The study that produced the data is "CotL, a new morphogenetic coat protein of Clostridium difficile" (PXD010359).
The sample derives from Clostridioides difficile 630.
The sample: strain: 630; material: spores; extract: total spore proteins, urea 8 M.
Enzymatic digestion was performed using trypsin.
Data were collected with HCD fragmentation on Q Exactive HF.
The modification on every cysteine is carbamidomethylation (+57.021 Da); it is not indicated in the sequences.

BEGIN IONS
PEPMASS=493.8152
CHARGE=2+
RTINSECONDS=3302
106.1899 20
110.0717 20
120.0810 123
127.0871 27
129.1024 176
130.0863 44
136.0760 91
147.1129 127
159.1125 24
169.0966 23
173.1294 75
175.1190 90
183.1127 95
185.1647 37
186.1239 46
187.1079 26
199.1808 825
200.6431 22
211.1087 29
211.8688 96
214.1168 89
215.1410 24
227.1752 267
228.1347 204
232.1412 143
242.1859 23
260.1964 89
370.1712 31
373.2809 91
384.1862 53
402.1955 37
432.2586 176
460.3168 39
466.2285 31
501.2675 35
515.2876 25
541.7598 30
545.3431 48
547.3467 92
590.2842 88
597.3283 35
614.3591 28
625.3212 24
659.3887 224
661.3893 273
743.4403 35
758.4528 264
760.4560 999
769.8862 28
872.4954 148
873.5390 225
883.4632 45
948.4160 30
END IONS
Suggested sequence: IIVNSSLIK
Assignment confidence: 99%
PTMs: none | Theoretical neutral mass: 985.6172 Da | Intensity explained: 59% | Bond coverage: 8 of 8 | Protein's organism: Clostridioides difficile | Measured neutral mass: 985.616 Da | Residues the ladder does not order: none
Peak identities:
ion	m/z
y1-H2O	129.10
y1-NH3	130.09
y1	147.11
VN-CO internal	186.12
a2	199.18
VN internal	214.12
b2	227.18
y2-H2O	242.19
y2	260.20
y3	373.28
NSSL internal	402.20
y4	460.32
y5	547.35
b6-NH3	597.33
b6	614.36
y6	661.39
y7	760.46
y8	873.54
Probably mixed in: INVNLGISR, 2+, precursor 493.29. Ions: y1 175.12, b2 228.13, y4 432.26, y5 545.34, y7 758.45, y8 872.50